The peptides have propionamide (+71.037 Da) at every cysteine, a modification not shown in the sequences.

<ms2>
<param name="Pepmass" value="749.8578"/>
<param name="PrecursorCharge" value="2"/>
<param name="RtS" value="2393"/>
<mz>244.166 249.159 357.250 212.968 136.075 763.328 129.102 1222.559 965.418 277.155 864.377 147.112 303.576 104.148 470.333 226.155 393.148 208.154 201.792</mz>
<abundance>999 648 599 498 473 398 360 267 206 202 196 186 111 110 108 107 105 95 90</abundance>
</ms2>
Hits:
1. YLGSLTTPTCDEK: high
Mods: only the fixed ones
Elemental formula: C64H103N15O24S
Monoisotopic mass: 1497.7021 Da
Error: -0.7 ppm
Explained intensity: 51%
Bonds covered: 5 of 12
From protein: Carbonic anhydrase 4 (CA4, Q95323)
Position in protein: 220-232
Organism: Bos taurus
Observed mass: 1497.701 Da
Stretches of unproven order: Y1-L2, G3-L5, P8-E12
Labelled peaks: 129.102 [y1-H2O], 136.075 [Imm-Y], 147.112 [y1], 249.159 [a2], 277.155 [b2], 763.328 [y6], 864.377 [y7], 965.418 [y8], 1222.559 [y11]

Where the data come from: Sampled organism(s): Bos taurus. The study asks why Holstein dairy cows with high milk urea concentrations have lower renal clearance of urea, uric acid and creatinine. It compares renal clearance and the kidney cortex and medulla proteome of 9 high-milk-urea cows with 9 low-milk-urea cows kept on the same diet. Recorded for this sample: strain: German Holstein; material: kidney cortex and medulla; medium: total mixed ration, 15% crude protein. Proteins were cut into peptides with trypsin. The instrument in this experiment was Q Exactive HF.